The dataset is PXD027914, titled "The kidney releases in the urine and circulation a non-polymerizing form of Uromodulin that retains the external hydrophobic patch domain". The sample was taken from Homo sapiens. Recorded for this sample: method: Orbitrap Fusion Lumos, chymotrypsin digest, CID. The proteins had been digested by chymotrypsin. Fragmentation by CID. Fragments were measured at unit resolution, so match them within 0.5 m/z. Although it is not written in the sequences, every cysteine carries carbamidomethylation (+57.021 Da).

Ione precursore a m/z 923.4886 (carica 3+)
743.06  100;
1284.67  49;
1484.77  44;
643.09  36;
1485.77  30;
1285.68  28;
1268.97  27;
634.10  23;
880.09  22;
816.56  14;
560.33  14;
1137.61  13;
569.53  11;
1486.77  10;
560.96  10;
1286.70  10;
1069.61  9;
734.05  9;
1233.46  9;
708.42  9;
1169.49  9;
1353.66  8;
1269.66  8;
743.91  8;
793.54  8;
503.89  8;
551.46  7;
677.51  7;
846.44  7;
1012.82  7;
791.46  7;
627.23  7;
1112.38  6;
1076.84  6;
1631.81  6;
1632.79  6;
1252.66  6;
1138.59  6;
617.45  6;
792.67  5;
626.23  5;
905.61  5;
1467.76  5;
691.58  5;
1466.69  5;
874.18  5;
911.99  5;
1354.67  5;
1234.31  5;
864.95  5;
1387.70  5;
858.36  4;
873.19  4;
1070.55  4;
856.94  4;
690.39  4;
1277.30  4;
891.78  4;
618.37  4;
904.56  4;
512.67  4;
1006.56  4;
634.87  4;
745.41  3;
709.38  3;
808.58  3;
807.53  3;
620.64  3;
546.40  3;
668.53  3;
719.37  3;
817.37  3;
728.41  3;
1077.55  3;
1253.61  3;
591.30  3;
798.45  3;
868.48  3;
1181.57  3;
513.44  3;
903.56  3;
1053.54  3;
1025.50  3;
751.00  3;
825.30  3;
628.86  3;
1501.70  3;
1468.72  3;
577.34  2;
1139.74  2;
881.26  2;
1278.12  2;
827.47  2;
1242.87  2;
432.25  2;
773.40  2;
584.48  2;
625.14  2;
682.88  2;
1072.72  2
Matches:
  VPDLGQVPEIHVPSYLPDLPGIANDL, probability 0.90
Mods: none | Monoisotopic mass: 2767.4432 Da | Precursor error: +0.3 ppm | Protein match: WASH complex subunit 1 (WASHC1, A8K0Z3) | Location: 235-260 | Protein's organism: Homo sapiens
Assignments: {"743.06": "y14++", "1284.67": "b12", "1484.77": "y14", "643.09": "b12++", "1485.77": "y14 13C", "1285.68": "b12 13C", "816.56": "b15++", "1137.61": "y11", "734.05": "y14-H2O++", "1169.49": "b22++", "1631.81": "b15", "1632.79": "b15 13C", "1138.59": "y11 13C", "1387.70": "y13", "1006.56": "y10-H2O", "432.25": "y4"}